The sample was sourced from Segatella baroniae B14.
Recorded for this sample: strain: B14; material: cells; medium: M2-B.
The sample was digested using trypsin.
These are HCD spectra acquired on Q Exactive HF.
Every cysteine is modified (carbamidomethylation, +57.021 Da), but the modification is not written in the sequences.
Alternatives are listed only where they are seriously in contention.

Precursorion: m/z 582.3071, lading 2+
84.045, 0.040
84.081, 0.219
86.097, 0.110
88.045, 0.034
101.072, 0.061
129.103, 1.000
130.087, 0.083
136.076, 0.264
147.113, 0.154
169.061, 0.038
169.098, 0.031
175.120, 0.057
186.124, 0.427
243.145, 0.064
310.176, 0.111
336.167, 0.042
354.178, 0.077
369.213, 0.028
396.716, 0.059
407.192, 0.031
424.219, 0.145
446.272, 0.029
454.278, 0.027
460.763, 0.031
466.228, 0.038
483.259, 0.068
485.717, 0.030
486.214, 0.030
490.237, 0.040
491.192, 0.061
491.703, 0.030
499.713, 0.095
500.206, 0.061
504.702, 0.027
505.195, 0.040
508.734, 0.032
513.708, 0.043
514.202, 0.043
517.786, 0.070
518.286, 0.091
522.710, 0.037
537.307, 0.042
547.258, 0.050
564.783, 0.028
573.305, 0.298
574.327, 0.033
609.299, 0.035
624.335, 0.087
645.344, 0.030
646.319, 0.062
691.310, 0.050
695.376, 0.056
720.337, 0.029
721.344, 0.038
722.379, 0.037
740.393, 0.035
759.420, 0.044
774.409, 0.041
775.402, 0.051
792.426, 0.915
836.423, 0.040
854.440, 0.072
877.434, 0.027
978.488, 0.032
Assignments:
84.045 → E-18 immonium
84.081 → K-17 immonium
86.097 → L/I immonium
129.103 → y1-18
130.087 → y1-17
136.076 → Y immonium
147.113 → y1
169.061 → b2-18
169.098 → internal PA
186.124 → internal GK
243.145 → internal GGK
310.176 → y2
354.178 → b4-18
369.213 → internal PASI
396.716 → y7(2+)
407.192 → y3-17
424.219 → y3
460.763 → y8(2+)
483.259 → internal PASIN
517.786 → y10(2+)
518.286 → y10(2+)+i
537.307 → y4
573.305 → precursor-18(2+)
609.299 → b7-18
624.335 → y5
646.319 → internal PASINY
695.376 → y6
722.379 → b8-18
740.393 → b8
774.409 → y7-18
775.402 → y7-17
792.426 → y7
836.423 → b9-18
854.440 → b9
Possible identities:
#1 EGGKPASINYK 99%
Mods: none
Chemical formula: C51H82N14O17
Intensity explained: 80%
From protein: Uncharacterized protein (PBR_1811, D8DUR0)
Organism: Segatella baroniae
Measured neutral mass: 1162.600 Da
Order taken from the database: none